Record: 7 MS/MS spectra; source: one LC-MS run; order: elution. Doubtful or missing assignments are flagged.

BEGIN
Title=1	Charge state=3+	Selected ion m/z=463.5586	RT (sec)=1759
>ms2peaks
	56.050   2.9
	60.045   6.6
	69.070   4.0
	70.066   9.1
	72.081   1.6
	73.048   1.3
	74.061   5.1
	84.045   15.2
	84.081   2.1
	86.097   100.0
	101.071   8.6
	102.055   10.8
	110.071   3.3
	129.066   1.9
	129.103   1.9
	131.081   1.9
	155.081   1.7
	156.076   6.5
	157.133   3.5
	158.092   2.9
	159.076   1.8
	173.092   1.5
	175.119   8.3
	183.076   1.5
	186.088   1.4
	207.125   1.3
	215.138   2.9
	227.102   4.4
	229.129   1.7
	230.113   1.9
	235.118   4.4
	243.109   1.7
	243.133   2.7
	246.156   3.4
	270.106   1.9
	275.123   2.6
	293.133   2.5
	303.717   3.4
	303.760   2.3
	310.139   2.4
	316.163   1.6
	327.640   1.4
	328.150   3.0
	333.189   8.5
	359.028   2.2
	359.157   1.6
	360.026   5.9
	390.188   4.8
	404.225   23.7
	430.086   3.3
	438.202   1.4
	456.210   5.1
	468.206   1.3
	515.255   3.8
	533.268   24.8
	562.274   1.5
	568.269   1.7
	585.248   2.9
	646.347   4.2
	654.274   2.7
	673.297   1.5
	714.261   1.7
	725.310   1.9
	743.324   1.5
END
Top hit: PETQESAIEASAR
Confidence in the match: 0.99
Modified residues: none
Matched intensity: 77%
From protein: Threonine dehydrogenase or Mannitol dehydrogenase (Mdh) (FTRO_0013510, A0A3F3GZ18)
Organism: Fructobacillus tropaeoli
Residues whose order the peaks leave open: P1-E2, S6-A7
Peaks accounted for: 60.05 Imm-S; 70.07 Imm-P; 74.06 Imm-T; 84.05 Imm-E-H2O; 86.10 Imm-L/I; 101.07 Imm-Q; 102.06 Imm-E; 131.08 internal-SA-CO; 158.09 y1-NH3; 159.08 internal-SA; 175.12 y1; 215.14 internal-IE-CO; 227.10 b2; 229.13 y2-NH3; 230.11 internal-TQ; 243.13 internal-IE; 246.16 y2; 310.14 b3-H2O; 316.16 y3-NH3; 328.15 b3; 333.19 y3; 359.16 internal-ETQ; 404.23 y4; 438.20 b4-H2O; 456.21 b4; 515.26 y5-H2O; 533.27 y5; 585.25 b5; 646.35 y6; 654.27 b6-H2O; 725.31 b7-H2O; 743.32 b7

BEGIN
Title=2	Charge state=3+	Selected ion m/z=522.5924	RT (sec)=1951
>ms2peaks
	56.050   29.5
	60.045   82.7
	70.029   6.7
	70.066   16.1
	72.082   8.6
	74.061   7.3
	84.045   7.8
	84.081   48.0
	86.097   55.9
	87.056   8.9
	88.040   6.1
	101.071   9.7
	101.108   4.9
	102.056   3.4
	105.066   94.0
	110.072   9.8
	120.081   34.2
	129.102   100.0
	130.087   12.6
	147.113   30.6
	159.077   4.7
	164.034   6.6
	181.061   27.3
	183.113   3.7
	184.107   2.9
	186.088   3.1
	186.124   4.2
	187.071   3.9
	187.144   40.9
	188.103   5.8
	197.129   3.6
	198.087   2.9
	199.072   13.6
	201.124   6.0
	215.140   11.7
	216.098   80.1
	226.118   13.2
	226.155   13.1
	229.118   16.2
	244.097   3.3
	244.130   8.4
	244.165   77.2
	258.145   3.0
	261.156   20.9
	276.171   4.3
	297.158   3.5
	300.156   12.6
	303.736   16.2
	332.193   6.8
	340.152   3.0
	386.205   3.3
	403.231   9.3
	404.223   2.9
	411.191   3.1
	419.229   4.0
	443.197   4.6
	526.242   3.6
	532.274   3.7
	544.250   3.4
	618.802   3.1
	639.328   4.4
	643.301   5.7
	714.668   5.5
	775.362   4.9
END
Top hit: SQLDAFKDQEAANK via the M+1 peak
Confidence in the match: 0.99
Modified residues: none
Matched intensity: 56%
Residues whose order the peaks leave open: S1-Q2, D4-K7, D8-Q9
Peaks accounted for: 60.05 a1; 74.06 y1 2+; 84.05 Imm-E-H2O; 84.08 Imm-K-NH3; 86.10 Imm-L/I; 87.06 Imm-N; 88.04 Imm-D; 101.07 Imm-Q; 101.11 Imm-K; 102.06 Imm-E; 120.08 Imm-F; 129.10 y1-H2O; 130.09 y1-NH3; 147.11 y1; 188.10 a2; 198.09 b2-H2O; 199.07 b2-NH3; 216.10 b2; 244.13 y2-NH3; 261.16 y2; 300.16 internal-LDA; 332.19 y3; 386.21 y4-NH3; 403.23 y4; 532.27 y5; 618.80 y11 2+; 643.30 y6-NH3; 775.36 y7

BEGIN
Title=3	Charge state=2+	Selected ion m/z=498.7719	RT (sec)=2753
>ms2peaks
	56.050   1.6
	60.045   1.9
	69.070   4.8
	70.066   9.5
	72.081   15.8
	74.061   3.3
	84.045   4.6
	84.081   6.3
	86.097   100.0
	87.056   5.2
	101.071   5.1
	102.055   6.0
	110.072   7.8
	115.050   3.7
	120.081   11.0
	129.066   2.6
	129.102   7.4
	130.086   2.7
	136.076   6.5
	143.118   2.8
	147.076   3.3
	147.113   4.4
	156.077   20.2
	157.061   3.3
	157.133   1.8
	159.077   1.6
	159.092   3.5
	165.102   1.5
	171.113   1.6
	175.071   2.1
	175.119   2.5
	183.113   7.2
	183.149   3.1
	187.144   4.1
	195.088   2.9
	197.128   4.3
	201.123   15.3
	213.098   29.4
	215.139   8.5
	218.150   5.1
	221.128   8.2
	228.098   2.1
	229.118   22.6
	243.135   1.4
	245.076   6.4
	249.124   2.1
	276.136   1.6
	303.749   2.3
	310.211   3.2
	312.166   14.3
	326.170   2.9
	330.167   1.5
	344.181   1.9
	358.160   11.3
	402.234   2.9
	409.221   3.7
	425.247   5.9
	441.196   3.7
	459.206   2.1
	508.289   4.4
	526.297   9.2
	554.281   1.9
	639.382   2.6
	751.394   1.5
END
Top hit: IDEITLVGH
Confidence in the match: 0.99
Modified residues: none
Matched intensity: 68%
Residues whose order the peaks leave open: I1-D2
Peaks accounted for: 72.08 Imm-V; 74.06 Imm-T; 84.05 Imm-E-H2O; 86.10 Imm-L/I; 102.06 Imm-E; 110.07 Imm-H; 156.08 y1; 187.14 internal-IT-CO; 195.09 y2-H2O; 197.13 internal-IT-H2O; 201.12 a2; 213.10 y2; 215.14 internal-IT; 229.12 b2; 243.14 internal-EI; 245.08 internal-DE; 312.17 y3; 326.17 internal-EIT-H2O; 330.17 a3; 344.18 internal-EIT; 358.16 b3; 425.25 y4; 459.21 internal-DEIT; 508.29 y5-H2O; 526.30 y5; 554.28 b5-H2O; 639.38 y6

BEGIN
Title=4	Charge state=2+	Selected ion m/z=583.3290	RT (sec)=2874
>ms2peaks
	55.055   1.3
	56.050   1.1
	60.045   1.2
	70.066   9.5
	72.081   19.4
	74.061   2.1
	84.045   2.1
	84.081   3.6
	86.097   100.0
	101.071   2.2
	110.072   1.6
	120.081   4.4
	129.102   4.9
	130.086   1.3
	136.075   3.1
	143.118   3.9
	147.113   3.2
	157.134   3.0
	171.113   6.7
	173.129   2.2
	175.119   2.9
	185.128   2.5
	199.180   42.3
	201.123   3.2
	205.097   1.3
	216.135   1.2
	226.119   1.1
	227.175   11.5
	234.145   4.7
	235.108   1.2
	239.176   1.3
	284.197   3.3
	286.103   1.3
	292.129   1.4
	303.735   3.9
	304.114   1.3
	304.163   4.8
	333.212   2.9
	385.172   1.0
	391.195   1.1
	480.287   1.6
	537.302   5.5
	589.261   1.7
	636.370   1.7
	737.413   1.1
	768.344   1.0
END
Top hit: LLSDTVGFVSK
Confidence in the match: 0.95
Modified residues: none
Matched intensity: 80%
From protein: GTPase HflX (hflX, A0A3F3H2F8)
Organism: Fructobacillus tropaeoli
Residues whose order the peaks leave open: S3-D4, G7-F8
Peaks accounted for: 60.05 Imm-S; 72.08 Imm-V; 74.06 Imm-T; 84.08 Imm-K-NH3; 86.10 Imm-L/I; 120.08 Imm-F; 129.10 y1-H2O; 130.09 y1-NH3; 147.11 y1; 173.13 internal-LS-CO; 199.18 a2; 201.12 internal-LS; 205.10 internal-GF; 216.14 y2-H2O; 227.18 b2; 234.15 y2; 286.10 internal-SDT-H2O; 304.11 internal-SDT; 304.16 internal-VGF; 333.21 y3; 391.20 internal-GFVS; 537.30 y5; 636.37 y6; 737.41 y7

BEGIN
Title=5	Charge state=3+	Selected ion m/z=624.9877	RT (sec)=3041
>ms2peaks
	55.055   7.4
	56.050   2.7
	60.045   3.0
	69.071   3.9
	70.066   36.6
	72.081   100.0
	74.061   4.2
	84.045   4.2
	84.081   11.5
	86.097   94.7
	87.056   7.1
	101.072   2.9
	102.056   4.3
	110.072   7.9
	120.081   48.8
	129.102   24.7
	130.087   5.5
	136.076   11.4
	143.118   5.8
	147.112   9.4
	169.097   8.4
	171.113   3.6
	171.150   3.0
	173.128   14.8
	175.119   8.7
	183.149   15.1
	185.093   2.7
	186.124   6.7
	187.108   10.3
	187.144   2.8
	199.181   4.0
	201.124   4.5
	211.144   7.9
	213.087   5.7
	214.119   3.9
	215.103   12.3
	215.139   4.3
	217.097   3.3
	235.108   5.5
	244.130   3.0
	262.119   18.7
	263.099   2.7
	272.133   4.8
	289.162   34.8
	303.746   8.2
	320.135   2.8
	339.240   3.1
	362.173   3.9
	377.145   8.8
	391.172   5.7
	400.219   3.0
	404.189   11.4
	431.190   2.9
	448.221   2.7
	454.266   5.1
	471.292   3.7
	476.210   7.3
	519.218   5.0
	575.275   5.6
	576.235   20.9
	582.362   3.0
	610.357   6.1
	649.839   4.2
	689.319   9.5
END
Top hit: VDFNVPIKDGVIGN[Deamidated]DNR
Confidence in the match: 0.99
Modified residues: deamidation on N14
Matched intensity: 75%
From protein: Phosphoglycerate kinase (pgk, A0A3F3H4C0)
Organism: Fructobacillus tropaeoli
Residues whose order the peaks leave open: V1-D2, P6-V11
Peaks accounted for: 70.07 Imm-P; 72.08 Imm-V; 84.08 Imm-K-NH3; 86.10 Imm-L/I; 87.06 Imm-N; 120.08 Imm-F; 143.12 internal-IG-CO; 171.11 internal-IG; 175.12 y1; 183.15 internal-PI-CO; 186.12 internal-NV-CO; 187.11 a2; 211.14 internal-PI; 214.12 internal-NV; 215.10 b2; 244.13 internal-KD; 262.12 internal-FN; 272.13 y2-NH3; 289.16 y2; 339.24 internal-PIK; 362.17 b3; 377.15 internal-DFN; 400.22 internal-KDGV; 404.19 y3; 448.22 a4; 454.27 internal-PIKD; 476.21 b4; 519.22 y4; 575.28 b5; 576.24 y5; 610.36 internal-PIKDGV; 649.84 y12 2+; 689.32 y6

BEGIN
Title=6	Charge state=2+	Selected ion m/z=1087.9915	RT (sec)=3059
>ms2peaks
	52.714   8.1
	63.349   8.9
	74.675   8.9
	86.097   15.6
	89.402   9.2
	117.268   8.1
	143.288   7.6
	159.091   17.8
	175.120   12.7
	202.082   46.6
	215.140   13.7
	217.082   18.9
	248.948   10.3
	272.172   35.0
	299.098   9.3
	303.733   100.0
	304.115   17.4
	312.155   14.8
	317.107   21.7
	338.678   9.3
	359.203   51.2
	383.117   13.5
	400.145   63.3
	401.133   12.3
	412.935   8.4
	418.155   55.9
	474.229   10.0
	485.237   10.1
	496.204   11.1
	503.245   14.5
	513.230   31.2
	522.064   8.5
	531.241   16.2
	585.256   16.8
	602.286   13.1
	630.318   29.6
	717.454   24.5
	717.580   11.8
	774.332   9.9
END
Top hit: NSDTLAGDWPDGTVDGVDSPR via the M+1 peak
Confidence in the match: 0.99
Modified residues: none
Matched intensity: 66%
From protein: site-specific DNA-methyltransferase (adenine-specific) (R53137_KAKDMLNK_01137, A0ABN9YXN4)
Organism: Fructobacillus tropaeoli
Residues whose order the peaks leave open: N1-S2, G7-D8, W9-D15, G16-V17
Peaks accounted for: 86.10 Imm-L/I; 159.09 Imm-W; 175.12 y1; 202.08 b2; 215.14 internal-TL; 217.08 internal-DT; 272.17 y2; 299.10 b3-H2O; 304.12 internal-SDT; 317.11 b3; 359.20 y3; 400.15 b4-H2O; 401.13 b4-NH3; 418.16 b4; 474.23 y4; 503.25 a5; 513.23 b5-H2O; 531.24 b5; 585.26 b6-NH3; 602.29 b6; 630.32 y6; 774.33 b8

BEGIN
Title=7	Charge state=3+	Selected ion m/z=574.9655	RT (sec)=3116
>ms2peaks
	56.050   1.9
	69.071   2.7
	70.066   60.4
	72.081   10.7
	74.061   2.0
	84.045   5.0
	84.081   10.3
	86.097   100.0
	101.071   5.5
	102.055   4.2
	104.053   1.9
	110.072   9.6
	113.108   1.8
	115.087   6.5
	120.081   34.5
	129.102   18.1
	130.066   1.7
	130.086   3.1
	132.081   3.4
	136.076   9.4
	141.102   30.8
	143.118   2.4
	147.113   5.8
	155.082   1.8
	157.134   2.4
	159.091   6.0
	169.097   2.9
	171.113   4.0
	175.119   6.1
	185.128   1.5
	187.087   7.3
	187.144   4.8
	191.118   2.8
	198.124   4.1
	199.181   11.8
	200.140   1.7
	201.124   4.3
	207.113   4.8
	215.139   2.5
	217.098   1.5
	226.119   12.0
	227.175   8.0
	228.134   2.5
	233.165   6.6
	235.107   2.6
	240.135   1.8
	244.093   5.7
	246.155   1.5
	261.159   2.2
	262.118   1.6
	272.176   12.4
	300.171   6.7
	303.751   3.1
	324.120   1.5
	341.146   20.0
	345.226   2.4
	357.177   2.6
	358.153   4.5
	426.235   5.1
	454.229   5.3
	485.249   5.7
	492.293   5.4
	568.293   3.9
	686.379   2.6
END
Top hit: LWPQDLPGEGHFVAR via the M+1 peak
Confidence in the match: 0.55
Peaks accounted for: 70.07 Imm-P; 72.08 Imm-V; 84.05 Imm-E-H2O; 86.10 Imm-L/I; 101.07 Imm-Q; 102.06 Imm-E; 110.07 Imm-H; 120.08 Imm-F; 143.12 internal-VA-CO; 155.08 internal-PG; 159.09 Imm-W; 171.11 internal-VA; 175.12 y1; 198.12 internal-PQ-CO; 226.12 internal-PQ; 244.09 internal-QD; 246.16 y2; 272.18 a2; 300.17 b2; 341.15 internal-PQD; 345.23 y3; 357.18 internal-QDL; 454.23 internal-PQDL; 485.25 y9 2+; 492.29 y4; 686.38 y6

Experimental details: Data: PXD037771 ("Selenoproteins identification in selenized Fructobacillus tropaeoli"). organism=Fructobacillus tropaeoli. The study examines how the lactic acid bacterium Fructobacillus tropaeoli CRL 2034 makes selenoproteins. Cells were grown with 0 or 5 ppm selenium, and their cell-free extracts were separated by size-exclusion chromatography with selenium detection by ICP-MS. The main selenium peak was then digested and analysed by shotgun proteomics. Cell-free extract separated by SEC (Superdex 200) with ICP-MS detection of Se; main peak collected, reduced (DTT), alkylated (iodoacetamide), trypsin digested on filter; nanoLC C18 90 min gradient, Q Exactive HF MS/MS. Conditions of this sample: strain: CRL 2034; material: cell-free extract; medium: MRSf; time: 24 h growth; extract: size-exclusion chromatography selenium peak fraction, trypsin digest. Peptides were generated by digestion with trypsin. Tandem mass spectra were obtained on Q Exactive HF by means of HCD fragmentation.